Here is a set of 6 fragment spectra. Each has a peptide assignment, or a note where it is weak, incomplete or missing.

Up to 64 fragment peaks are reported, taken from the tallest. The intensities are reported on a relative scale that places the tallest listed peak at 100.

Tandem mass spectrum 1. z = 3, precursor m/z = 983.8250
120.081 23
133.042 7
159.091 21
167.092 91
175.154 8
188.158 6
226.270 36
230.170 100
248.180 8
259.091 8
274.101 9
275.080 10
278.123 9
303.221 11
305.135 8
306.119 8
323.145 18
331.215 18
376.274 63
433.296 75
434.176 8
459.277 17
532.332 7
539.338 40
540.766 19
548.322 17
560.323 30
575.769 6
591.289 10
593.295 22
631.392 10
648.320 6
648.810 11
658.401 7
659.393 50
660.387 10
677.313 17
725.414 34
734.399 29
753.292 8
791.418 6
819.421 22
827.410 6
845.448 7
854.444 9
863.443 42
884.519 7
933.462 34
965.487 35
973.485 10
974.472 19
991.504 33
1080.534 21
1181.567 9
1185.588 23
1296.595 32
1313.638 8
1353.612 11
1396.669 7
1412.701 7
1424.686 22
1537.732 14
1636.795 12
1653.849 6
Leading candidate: [TMT6plex]-TQTVC[Carbamidomethyl]NFTDGALVQH[Carbamidomethyl]QEWDGK[TMT6plex] (confidence 0.90)
Molecular formula: C122[13C]8H199N33[15N]2O41S
Theoretical neutral mass: 2948.4493 Da
Backbone bonds with an ion: 20 of 20
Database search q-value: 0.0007
Neutral mass: 2948.453 Da
Order not shown by the fragments: none
Explained peaks: y1 (376.274) | y2 (433.296) | y3 (548.322) | y4 (734.399) | y5 (863.443) | y6 (991.504) | y7 (1185.588) | y7^2 (593.295) | y8 (1313.638) | y9 (1412.701) | y12 (1653.849) | b1 (331.215) | b2 (459.277) | b3 (560.323) | b4 (659.393) | b5 (819.421) | b6 (933.462) | b7 (1080.534) | b8 (1181.567) | b9 (1296.595) | b10 (1353.612) | b11 (1424.686) | b12 (1537.732) | b13 (1636.795) | y5-18 (845.448) | y6-18 (973.485) | y6-17 (974.472) | y8-18^2 (648.320) | y8-17^2 (648.810) | a1 (303.221) | a3 (532.332) | a4 (631.392) | a11 (1396.669) | int. TDG (274.101) | int. C[Carbamidomethyl]N (275.080) | int. QH[Carbamidomethyl] (323.145) | imm F (120.081) | imm C(cam) (133.042) | imm W (159.091) | whole tag (230.170)

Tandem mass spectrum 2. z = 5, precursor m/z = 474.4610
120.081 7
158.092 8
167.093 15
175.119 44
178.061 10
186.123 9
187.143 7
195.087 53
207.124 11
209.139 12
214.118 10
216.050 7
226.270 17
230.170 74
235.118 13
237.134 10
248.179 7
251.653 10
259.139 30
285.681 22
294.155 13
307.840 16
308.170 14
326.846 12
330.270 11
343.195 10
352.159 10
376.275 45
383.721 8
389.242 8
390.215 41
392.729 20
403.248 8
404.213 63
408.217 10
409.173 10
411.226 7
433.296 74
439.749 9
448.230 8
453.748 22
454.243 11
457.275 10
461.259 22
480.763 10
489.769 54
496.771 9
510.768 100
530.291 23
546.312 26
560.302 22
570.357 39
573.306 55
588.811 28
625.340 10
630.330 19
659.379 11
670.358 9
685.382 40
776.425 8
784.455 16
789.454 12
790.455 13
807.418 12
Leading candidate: [TMT6plex]-DK[Succinyl]PHVNVGTIGHVDHGK[TMT6plex] (confidence 0.90)
Molecular formula: C98[13C]8H168N28[15N]2O31
Theoretical neutral mass: 2367.2701 Da
Backbone bonds with an ion: 15 of 16
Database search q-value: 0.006
Neutral mass: 2367.269 Da
Order not shown by the fragments: D1-K2
Explained peaks: y1 (376.275) | y2 (433.296) | y3 (570.357) | y3^2 (285.681) | y4 (685.382) | y4^2 (343.195) | y5 (784.455) | y5^2 (392.729) | y6^2 (461.259) | y6^3 (307.840) | y7^2 (489.769) | y7^3 (326.846) | y8^2 (546.312) | y10^2 (625.340) | b2 (573.306) | b3 (670.358) | b4 (807.418) | b4^2 (404.213) | b5^2 (453.748) | b6^2 (510.768) | b7^2 (560.302) | b8^2 (588.811) | y5-18^2 (383.721) | y7-18^2 (480.763) | b9-18^2 (630.330) | int. GH-28 (167.093) | int. VN-28 (186.123) | int. GH (195.087) | int. PH-28 (207.124) | int. HV-28 (209.139) | int. VN (214.118) | int. PH (235.118) | int. HV (237.134) | int. GHV (294.155) | int. IGH (308.170) | int. HVD (352.159) | int. PHVN (448.230) | whole tag (230.170)

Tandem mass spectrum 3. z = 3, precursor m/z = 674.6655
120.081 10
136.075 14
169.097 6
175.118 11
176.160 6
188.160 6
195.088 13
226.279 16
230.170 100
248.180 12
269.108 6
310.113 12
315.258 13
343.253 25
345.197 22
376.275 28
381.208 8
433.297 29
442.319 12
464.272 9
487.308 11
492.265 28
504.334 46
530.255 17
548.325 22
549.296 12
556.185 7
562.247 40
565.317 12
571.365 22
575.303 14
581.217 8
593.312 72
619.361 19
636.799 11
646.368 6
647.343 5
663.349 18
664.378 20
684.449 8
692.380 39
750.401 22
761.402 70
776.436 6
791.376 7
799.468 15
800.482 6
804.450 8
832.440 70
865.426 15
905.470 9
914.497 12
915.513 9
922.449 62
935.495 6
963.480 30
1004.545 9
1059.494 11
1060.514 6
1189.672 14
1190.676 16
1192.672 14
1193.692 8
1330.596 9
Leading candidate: [TMT6plex]-DFTVS[Dehydrated]AMHGDMDQK[TMT6plex] (confidence 0.90)
Molecular formula: C81[13C]8H138N20[15N]2O27S2
Theoretical neutral mass: 2020.9752 Da
Backbone bonds with an ion: 13 of 13
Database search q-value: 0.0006
Neutral mass: 2020.975 Da
Order not shown by the fragments: none
Explained peaks: y1 (376.275) | y2 (504.334) | y3 (619.361) | y4 (750.401) | y5 (865.426) | y6 (922.449) | y7^2 (530.255) | y10 (1330.596) | b1 (345.197) | b2 (492.265) | b3 (593.312) | b4 (692.380) | b5 (761.402) | b6 (832.440) | b7 (963.480) | b10^2 (636.799) | y2-17 (487.308) | b3-18 (575.303) | a2 (464.272) | a3 (565.317) | a6 (804.450) | int. VS[Dehydrated] (169.097) | int. HG (195.088) | int. MH (269.108) | int. HGD (310.113) | imm F (120.081) | whole tag (230.170)

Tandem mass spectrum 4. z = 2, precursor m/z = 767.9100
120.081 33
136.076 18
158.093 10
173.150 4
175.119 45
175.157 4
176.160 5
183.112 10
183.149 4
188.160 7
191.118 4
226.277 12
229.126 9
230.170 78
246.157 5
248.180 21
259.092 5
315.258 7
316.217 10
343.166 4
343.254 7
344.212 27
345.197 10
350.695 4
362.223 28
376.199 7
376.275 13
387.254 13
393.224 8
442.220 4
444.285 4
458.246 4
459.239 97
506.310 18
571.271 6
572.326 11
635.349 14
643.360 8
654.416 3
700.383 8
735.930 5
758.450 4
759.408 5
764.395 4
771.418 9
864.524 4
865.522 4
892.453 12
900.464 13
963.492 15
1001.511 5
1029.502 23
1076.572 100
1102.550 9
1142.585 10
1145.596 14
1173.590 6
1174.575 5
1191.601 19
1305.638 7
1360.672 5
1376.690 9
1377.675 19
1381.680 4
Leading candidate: [TMT6plex]-NN[Deamidated]LAGAEELFAR (confidence 0.90)
Molecular formula: C64[13C]4H108N17[15N]O22
Theoretical neutral mass: 1533.7990 Da
Backbone bonds with an ion: 11 of 11
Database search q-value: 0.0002
Neutral mass: 1533.805 Da
Order not shown by the fragments: none
Explained peaks: y1 (175.119) | y2 (246.157) | y3 (393.224) | y4 (506.310) | y5 (635.349) | y6 (764.395) | y8 (892.453) | y9 (963.492) | y10 (1076.572) | y11 (1191.601) | b1 (344.212) | b2 (459.239) | b3 (572.326) | b4 (643.360) | b5 (700.383) | b6 (771.418) | b7 (900.464) | b8 (1029.502) | b9 (1142.585) | y1-17 (158.093) | y2-17 (229.126) | y3-17 (376.199) | y11-18 (1173.590) | y11-17 (1174.575) | b2-17 (442.220) | a1 (316.217) | a8 (1001.511) | int. EE (259.092) | imm F (120.081) | whole tag (230.170)

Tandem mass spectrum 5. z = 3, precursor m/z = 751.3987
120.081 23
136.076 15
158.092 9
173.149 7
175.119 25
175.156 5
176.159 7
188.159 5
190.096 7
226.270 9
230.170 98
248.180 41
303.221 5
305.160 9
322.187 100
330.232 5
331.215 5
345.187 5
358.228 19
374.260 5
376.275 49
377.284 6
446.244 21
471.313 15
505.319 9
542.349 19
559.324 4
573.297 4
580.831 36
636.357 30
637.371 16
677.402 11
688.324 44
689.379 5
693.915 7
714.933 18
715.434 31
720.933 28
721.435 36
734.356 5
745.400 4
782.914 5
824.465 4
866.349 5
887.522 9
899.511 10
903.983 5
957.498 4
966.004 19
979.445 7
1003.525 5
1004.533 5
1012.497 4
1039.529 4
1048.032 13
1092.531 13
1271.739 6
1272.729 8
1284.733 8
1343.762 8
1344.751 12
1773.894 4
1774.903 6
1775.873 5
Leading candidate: [TMT6plex]-TDLEK[TMT6plex]DIISDT[Dehydrated]SGDFR (confidence 0.25); alternatively [TMT6plex]-TDLEK[TMT6plex]DIIS[Dehydrated]DTSGDFR (confidence 0.20); alternatively [TMT6plex]-TDLEK[TMT6plex]DIISDTS[Dehydrated]GDFR (confidence 0.20); alternatively [TMT6plex]-TDLEK[TMT6plex]DIISD[Dehydrated]TSGDFR (confidence 0.10); alternatively something else (confidence 0.25)
The site of the modification is ambiguous.
Neutral mass: 2251.174 Da
Explained peaks for the first candidate: y1 (175.119) | y2 (322.187) | y9 (979.445) | y10 (1092.531) | y12^2 (782.914) | y14^2 (903.983) | b1 (331.215) | b2 (446.244) | b3 (559.324) | b6^2 (580.831) | b7^2 (637.371) | b8^2 (693.915) | b14^2 (966.004) | b15^2 (1039.529) | y1-17 (158.092) | y2-17 (305.160) | b14-17^2 (957.498) | a1 (303.221) | parent-18^3 (745.400) | imm F (120.081) | whole tag (230.170)

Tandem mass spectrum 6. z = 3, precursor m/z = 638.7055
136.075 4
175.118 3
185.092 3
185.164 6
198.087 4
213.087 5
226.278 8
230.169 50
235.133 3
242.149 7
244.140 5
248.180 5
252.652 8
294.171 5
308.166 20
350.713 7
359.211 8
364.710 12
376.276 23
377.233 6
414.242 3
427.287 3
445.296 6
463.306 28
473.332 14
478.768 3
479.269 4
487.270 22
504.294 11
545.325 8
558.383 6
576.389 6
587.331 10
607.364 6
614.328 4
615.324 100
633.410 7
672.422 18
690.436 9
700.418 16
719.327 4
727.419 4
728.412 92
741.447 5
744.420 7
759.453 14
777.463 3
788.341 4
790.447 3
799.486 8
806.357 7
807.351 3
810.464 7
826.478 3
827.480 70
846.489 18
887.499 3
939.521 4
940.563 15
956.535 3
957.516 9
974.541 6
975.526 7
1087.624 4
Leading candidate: unassigned
Neutral mass: 1913.095 Da

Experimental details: The sample comes from Homo sapiens. Sample details: strain: SaOS-2; material: osteosarcoma cells; tmt mix: MST4 overexpression and empty vector control, three replicates each. Proteins were digested with trypsin. Spectra were recorded on Orbitrap Fusion using HCD fragmentation.